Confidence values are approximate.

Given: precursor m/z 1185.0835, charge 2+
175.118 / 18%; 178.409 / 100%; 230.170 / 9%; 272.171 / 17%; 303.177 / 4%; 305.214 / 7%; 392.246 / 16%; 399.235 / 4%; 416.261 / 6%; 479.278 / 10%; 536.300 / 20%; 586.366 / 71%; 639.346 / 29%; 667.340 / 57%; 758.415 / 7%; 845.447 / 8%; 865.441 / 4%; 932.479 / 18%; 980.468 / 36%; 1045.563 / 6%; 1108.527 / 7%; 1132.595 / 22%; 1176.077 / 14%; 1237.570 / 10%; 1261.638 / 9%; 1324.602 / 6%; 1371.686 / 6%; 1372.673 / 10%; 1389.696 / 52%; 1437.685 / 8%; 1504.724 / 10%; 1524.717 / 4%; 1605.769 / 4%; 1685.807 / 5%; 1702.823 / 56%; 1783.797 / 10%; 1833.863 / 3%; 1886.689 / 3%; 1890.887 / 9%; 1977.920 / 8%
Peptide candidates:
- [+304.2071]-SSGMPTDQESLSSGDAVLQR: firm, 99%
Modified residues: a TMTpro tag on the N-terminus
Formula: C90[13C]7H162N26[15N]2O38S
Calculated mass: 2368.1501 Da
Bond coverage: 17 of 19
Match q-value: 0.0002
Species: Homo sapiens
Observed mass: 2368.152 Da
Stretches of unproven order: G14-D15, A16-V17
Matched peaks: y5 at 586.366 | b4 at 667.340 | y16 at 1702.823 | y13 at 1389.696 | b7 at 980.468 | a4 at 639.346 | y11 at 1132.595 | b3 at 536.300 | y9 at 932.479 | y1 at 175.118 | b1 at 392.246 | p-H2O^2 at 1176.077 | b15 at 1783.797 | y13-NH3 at 1372.673 | b9 at 1237.570 | y14 at 1504.724 | b2 at 479.278 | y18 at 1890.887 | y12 at 1261.638 | y19 at 1977.920 | y8 at 845.447 | b11 at 1437.685 | whole tag at 305.214 | y7 at 758.415 | b8 at 1108.527 | y13-H2O at 1371.686 | y10 at 1045.563 | y3 at 416.261 | b10 at 1324.602 | y16-NH3 at 1685.807 | b12 at 1524.717 | y15 at 1605.769 | b6 at 865.441 | y2 at 303.177 | y3-NH3 at 399.235 | y17 at 1833.863

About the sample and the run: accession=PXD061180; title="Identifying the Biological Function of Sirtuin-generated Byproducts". Sample: Homo sapiens. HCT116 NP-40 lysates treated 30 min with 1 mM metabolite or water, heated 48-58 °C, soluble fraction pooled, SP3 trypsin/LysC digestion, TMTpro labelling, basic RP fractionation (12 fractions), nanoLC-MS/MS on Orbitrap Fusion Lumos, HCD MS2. Experimental condition: strain: HCT116; material: cell lysate; extract: soluble fraction after 48-58 °C heat gradient; multiplexed treatments: water control, O-acetyl-ADP-ribose, ADP-ribose, nicotinamide, NAD, AMP (1 mM each). The digestion used trypsin. Spectra were recorded on Orbitrap Fusion Lumos using HCD fragmentation.